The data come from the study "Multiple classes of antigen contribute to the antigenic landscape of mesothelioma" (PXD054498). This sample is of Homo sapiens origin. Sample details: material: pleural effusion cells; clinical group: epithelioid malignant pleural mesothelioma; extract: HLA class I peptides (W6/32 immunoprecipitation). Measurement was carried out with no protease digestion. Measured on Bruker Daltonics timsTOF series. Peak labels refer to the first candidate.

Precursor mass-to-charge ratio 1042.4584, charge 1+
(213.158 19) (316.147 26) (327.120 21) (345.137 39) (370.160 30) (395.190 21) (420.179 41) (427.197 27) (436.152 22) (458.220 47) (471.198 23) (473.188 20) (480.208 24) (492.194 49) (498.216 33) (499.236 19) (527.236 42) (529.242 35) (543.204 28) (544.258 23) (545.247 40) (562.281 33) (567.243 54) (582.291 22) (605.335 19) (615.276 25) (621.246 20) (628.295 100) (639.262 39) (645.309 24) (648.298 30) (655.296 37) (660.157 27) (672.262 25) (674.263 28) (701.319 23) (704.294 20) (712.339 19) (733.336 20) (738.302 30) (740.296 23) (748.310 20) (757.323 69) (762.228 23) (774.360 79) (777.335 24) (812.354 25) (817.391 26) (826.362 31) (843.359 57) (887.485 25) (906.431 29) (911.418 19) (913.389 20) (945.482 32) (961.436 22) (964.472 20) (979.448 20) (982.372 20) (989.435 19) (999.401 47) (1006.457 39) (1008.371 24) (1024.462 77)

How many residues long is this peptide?
The peptide is 9 residues long.

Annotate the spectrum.
370.160 = y3 +TSY | 498.216 = y4 +Q | 812.354 = y7 +NLS | 913.389 = y8 +T | 345.137 = b3 +ETN | 458.220 = b4 +L | 545.247 = b5 +S | 774.360 = b7 +QT | 480.208 = y4-H2O | 567.243 = y5-H2O | 527.236 = b5-H2O | 655.296 = b6-H2O | 757.323 = b7-NH3 | 843.359 = b8-H2O | 1024.462 = parent-H2O

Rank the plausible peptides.
ETNLSQTSY - 0.99

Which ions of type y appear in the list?
y3, y4, y7 and y8.